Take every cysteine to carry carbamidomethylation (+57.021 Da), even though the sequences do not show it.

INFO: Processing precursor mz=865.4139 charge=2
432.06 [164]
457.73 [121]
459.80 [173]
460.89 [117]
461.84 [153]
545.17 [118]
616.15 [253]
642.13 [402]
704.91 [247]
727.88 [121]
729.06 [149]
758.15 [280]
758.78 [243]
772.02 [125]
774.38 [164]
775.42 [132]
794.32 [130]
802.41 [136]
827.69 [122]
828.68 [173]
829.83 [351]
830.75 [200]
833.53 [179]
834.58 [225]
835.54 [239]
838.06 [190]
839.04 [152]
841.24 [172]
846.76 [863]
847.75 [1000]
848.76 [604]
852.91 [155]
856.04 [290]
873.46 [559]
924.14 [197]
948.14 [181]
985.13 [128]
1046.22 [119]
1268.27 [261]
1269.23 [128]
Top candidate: DVCSPENQALALDAAR (90%)
Modified residues: only the fixed ones
Formula: C70H116N22O27S
Theoretical neutral mass: 1728.8101 Da
Error: +1.8 ppm
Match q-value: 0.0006
Measured neutral mass: 1728.813 Da
Stretches of unproven order: D1-V2, C3-S4, P5-N7, Q8-A9, D13-R16
Peaks accounted for: y(4) 432.06; b(4) 461.84; y(5) 545.17; y(6) 616.15; y(7) 729.06; y(14)++ 758.15; b(7) 802.41; y(12) 1268.27; y(12) M+1 1269.23

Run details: The sample was digested using trypsin. Note that fragmentation was by CID. Low-resolution MS/MS; allow 0.5 m/z on fragment masses.